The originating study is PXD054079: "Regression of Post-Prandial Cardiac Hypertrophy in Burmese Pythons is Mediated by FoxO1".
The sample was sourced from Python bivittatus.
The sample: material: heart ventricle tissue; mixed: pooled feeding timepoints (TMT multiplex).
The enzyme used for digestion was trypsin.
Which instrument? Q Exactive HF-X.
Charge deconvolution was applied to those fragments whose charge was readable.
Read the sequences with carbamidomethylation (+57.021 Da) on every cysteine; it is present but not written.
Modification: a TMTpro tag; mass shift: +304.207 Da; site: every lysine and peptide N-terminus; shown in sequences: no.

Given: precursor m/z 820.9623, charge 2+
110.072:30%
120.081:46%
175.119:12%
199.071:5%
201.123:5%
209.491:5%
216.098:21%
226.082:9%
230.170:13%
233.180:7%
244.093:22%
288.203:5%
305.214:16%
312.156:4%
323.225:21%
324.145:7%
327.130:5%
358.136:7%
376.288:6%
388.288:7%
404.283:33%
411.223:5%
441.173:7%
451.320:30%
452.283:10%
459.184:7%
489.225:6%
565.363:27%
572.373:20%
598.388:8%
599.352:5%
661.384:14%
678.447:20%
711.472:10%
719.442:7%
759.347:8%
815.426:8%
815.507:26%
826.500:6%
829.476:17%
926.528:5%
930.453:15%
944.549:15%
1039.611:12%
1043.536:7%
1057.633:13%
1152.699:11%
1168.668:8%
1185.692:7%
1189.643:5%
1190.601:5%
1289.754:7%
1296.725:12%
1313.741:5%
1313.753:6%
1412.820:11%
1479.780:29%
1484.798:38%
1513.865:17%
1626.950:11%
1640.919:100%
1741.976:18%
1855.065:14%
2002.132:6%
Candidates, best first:
* FFTDDLFK (near certain)
Modified residues: only the fixed ones
Error: -0.4 ppm
Share of listed intensity explained: 30%
Bonds covered: 6 of 7
Protein match: Bifunctional arginine demethylase and lysyl-hydroxylase JMJD6 (JMJD6, A0A9F2R583)
Location: 155-162
Taxon: Python bivittatus
Residues the ladder does not order: T3-D4
Interpreted peaks: 120.08 -> imm(F); 305.21 -> tag ion; 451.32 -> y1; 452.28 -> b1; 598.39 -> y2; 599.35 -> b2; 711.47 -> y3; 815.43 -> b4; 826.50 -> y4; 930.45 -> b5; 1043.54 -> b6; 1189.64 -> y7; 1190.60 -> b7; 1640.92 -> precursor